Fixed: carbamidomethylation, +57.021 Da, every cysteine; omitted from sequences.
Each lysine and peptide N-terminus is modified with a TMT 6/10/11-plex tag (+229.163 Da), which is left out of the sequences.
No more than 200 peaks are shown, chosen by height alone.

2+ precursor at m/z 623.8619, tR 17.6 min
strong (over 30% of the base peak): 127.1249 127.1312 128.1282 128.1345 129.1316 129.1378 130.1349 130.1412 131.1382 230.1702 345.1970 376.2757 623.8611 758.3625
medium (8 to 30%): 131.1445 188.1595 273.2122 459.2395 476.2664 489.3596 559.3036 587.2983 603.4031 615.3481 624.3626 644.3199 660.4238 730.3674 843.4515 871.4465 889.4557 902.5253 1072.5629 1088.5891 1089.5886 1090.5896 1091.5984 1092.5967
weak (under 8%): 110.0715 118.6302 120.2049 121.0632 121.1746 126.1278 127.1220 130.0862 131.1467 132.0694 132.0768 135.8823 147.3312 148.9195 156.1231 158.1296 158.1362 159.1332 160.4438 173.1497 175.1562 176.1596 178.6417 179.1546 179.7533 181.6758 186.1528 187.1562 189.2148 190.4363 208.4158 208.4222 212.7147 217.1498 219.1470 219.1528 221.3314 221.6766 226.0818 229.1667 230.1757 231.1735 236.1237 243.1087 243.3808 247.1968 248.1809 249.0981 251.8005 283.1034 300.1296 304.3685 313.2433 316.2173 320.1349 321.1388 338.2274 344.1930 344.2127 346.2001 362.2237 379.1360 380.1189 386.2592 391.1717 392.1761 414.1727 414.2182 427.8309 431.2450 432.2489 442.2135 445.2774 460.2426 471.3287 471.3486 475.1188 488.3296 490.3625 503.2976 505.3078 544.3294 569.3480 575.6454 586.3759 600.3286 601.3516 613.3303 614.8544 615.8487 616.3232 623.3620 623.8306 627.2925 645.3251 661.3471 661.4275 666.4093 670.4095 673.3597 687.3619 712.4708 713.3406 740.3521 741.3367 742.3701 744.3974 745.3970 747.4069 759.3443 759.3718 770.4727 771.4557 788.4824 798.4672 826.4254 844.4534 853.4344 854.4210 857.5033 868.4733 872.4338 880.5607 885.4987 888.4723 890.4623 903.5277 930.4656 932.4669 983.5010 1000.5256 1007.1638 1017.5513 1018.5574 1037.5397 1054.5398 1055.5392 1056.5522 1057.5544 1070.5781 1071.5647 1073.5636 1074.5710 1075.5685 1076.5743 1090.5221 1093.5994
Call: DNQGNLK
ID confidence: 0.99
Chemical formula: C47[13C]8H93N13[15N]2O17
Theoretical neutral mass: 1245.7083 Da
Explained intensity: 79%
Bonds covered: 6 of 6
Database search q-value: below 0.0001
Precursor neutral mass: 1245.709 Da
Marked peaks:
ion	m/z
reporter	126.1278
reporter	127.1220
reporter	127.1249
reporter	127.1312
reporter	128.1282
reporter	128.1345
reporter	129.1316
reporter	129.1378
reporter	130.1349
reporter	130.1412
reporter	131.1382
reporter	131.1445
reporter	131.1467
intact tag	230.1702
intact tag isotope	231.1735
int NQ	243.1087
int NQG	300.1296
b1	345.1970
b1 isotope	346.2001
y1	376.2757
int NQGN	414.1727
a2	431.2450
a2 isotope	432.2489
b2-NH3	442.2135
b2	459.2395
b2 isotope	460.2426
y2-H2O	471.3486
y2	489.3596
y2 isotope	490.3625
a3	559.3036
y3-NH3	586.3759
b3	587.2983
y3	603.4031
precursor-H2O++	614.8544
precursor-NH3++	615.3481
precursor-NH3++ isotope	615.8487
a4	616.3232
precursor++	623.8611
precursor++ isotope	624.3626
b4-NH3	627.2925
b4	644.3199
b4 isotope	645.3251
y4	660.4238
y4 isotope	661.4275
a5	730.3674
b5-H2O	740.3521
b5-NH3	741.3367
b5	758.3625
b5 isotope	759.3718
y5-NH3	771.4557
y5	788.4824
a6	843.4515
a6 isotope	844.4534
b6-H2O	853.4344
b6-NH3	854.4210
b6	871.4465
y6-NH3	885.4987
y6	902.5253
y6 isotope	903.5277

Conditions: Biological source: Homo sapiens. Conditions of this sample: run type: fraction series; material: cells; fraction: 3. Peptides were generated by digestion with trypsin. Mass spectrometer: Q Exactive HF. Fragmentation method: HCD.